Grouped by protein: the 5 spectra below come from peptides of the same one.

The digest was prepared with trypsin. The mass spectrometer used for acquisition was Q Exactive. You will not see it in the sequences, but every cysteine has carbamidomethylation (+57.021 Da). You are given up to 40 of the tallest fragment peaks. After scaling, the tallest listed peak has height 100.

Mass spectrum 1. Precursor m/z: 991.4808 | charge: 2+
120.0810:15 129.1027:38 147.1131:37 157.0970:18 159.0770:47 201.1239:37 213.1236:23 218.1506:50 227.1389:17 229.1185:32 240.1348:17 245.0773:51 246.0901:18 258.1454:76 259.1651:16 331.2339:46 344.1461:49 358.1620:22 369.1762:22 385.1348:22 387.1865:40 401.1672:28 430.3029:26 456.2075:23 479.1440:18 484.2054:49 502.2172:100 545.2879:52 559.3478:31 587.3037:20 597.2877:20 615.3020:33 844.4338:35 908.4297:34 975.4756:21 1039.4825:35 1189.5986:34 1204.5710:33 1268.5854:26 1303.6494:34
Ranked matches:
* TGVEDIVTQMSM(ox)DEVLAK: strong, 90%
* TGVEDIVTQM(ox)SMDEVLAK: very weak, 5%
Same sequence; the site is what is uncertain.
Peak assignments (best match): 147.1131 -> y1; 218.1506 -> y2; 331.2339 -> y3; 430.3029 -> y4; 559.3478 -> y5; 908.4297 -> y8; 1039.4825 -> y9; 1268.5854 -> y11; 159.0770 -> b2; 258.1454 -> b3; 387.1865 -> b4; 502.2172 -> b5; 615.3020 -> b6; 129.1027 -> y1-H2O; 201.1239 -> y2-NH3; 240.1348 -> b3-H2O; 369.1762 -> b4-H2O; 484.2054 -> b5-H2O; 597.2877 -> b6-H2O; 587.3037 -> a6; 157.0970 -> GV internal; 229.1185 -> VE internal; 245.0773 -> ED internal; 344.1461 -> VED internal; 358.1620 -> EDI internal; 401.1672 -> GVED internal; 479.1440 -> SM(ox)DE internal

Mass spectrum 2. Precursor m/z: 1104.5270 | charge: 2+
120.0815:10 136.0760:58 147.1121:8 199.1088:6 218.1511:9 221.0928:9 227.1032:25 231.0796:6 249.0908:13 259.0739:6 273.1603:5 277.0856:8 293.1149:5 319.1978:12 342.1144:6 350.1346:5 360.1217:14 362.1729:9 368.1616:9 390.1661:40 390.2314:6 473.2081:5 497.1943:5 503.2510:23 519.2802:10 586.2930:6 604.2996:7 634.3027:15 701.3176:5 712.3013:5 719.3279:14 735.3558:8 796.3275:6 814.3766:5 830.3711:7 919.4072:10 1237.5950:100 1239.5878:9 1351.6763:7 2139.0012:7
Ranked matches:
* FGYEM(ox)TLIPEYLTDEATAK: very strong, 99%
Peak assignments: 147.1121 -> y1; 218.1511 -> y2; 319.1978 -> y3; 390.2314 -> y4; 519.2802 -> y5; 634.3027 -> y6; 735.3558 -> y7; 1237.5950 -> y11; 368.1616 -> b3; 497.1943 -> b4; 199.1088 -> PE-CO internal; 221.0928 -> GY internal; 227.1032 -> PE internal; 231.0796 -> M(ox)T-H2O internal; 249.0908 -> M(ox)T internal; 259.0739 -> EM(ox)-H2O internal; 277.0856 -> EM(ox) internal; 293.1149 -> YE internal; 350.1346 -> GYE internal; 362.1729 -> M(ox)TL internal; 390.1661 -> PEY internal; 503.2510 -> IPEY internal; 604.2996 -> PEYLT internal; 719.3279 -> PEYLTD internal; 120.0815 -> immonium F; 136.0760 -> immonium Y

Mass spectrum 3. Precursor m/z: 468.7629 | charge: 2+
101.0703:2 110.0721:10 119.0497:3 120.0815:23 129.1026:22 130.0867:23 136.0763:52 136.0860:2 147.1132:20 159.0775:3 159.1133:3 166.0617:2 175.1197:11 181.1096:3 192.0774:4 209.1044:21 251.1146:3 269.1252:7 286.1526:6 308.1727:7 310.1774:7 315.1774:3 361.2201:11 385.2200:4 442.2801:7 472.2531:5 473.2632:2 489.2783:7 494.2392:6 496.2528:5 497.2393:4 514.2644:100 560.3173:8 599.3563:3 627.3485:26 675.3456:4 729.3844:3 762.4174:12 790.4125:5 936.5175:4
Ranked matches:
* ERLDIYK: very strong, 98%
Peak assignments: 147.1132 -> y1; 310.1774 -> y2; 286.1526 -> b2; 514.2644 -> b4; 627.3485 -> b5; 790.4125 -> b6; 129.1026 -> y1-H2O; 130.0867 -> y1-NH3; 269.1252 -> b2-NH3; 496.2528 -> b4-H2O; 497.2393 -> b4-NH3; 599.3563 -> a5; 762.4174 -> a6; 936.5175 -> parent; 385.2200 -> RLD internal; 136.0763 -> immonium Y
Apparently also in the isolation window: AHVGEFSDAQSVR, 3+, precursor 468.23. Ions: 175.1197 -> y1; 209.1044 -> b2; 308.1727 -> b3; 361.2201 -> y3; 489.2783 -> y4; 494.2392 -> b5; 560.3173 -> y5; 675.3456 -> y6

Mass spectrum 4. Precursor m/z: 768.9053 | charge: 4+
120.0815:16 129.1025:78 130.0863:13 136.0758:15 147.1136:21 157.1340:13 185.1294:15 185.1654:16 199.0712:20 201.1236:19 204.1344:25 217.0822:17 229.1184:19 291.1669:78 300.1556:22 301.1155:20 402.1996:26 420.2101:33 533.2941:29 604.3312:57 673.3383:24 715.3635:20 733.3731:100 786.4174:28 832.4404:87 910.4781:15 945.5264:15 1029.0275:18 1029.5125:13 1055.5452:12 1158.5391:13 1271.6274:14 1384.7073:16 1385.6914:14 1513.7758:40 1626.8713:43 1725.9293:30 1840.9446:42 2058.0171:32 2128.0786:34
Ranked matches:
* MKDNAILINTGRGELVDTDALVEALESGK: very strong, 99%
Peak assignments: 147.1136 -> y1; 204.1344 -> y2; 291.1669 -> y3; 420.2101 -> y4; 533.2941 -> y5; 604.3312 -> y6; 733.3731 -> y7; 832.4404 -> y8; 945.5264 -> y9; 673.3383 -> b6; 786.4174 -> b7; 1513.7758 -> b14; 1626.8713 -> b15; 1725.9293 -> b16; 1840.9446 -> b17; 1029.0275 -> b19++; 2128.0786 -> b20; 129.1025 -> y1-H2O; 130.0863 -> y1-NH3; 402.1996 -> y4-H2O; 715.3635 -> y7-H2O; 1055.5452 -> b20-H2O++; 157.1340 -> AI-CO internal; 185.1294 -> AI internal; 199.0712 -> DT-H2O internal; 201.1236 -> VE-CO internal; 217.0822 -> DT internal; 229.1184 -> VE internal; 300.1556 -> GEL internal; 301.1155 -> DNA internal

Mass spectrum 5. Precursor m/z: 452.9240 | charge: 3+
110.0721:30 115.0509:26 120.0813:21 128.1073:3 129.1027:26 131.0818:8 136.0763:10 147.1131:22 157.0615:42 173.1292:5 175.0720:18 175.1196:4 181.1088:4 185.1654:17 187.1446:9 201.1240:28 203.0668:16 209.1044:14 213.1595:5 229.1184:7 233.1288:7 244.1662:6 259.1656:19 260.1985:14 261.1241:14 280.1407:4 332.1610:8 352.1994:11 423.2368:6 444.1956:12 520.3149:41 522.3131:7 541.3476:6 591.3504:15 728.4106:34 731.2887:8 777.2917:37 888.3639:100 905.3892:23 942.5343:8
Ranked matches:
* SDIVTLHAPYIK: very strong, 99%
Peak assignments: 147.1131 -> y1; 260.1985 -> y2; 520.3149 -> y4; 591.3504 -> y5; 728.4106 -> y6; 942.5343 -> y8; 203.0668 -> b2; 129.1027 -> y1-H2O; 175.0720 -> a2; 332.1610 -> APY internal; 352.1994 -> TLH internal; 423.2368 -> TLHA internal; 110.0721 -> immonium H; 136.0763 -> immonium Y

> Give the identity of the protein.
D-lactate dehydrogenase (HMPREF9195_01426, A0AA87NM46, Treponema medium).

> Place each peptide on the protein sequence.
FGYEMTLIPEYLTDEATAK (23-41), ERLDIYK (60-66), TGVEDIVTQMSMDEVLAK (181-198), SDIVTLHAPYIK (199-210), MKDNAILINTGRGELVDTDALVEALESGK (224-252).

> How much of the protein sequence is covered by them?
Coverage = 85/331 residues = 26%.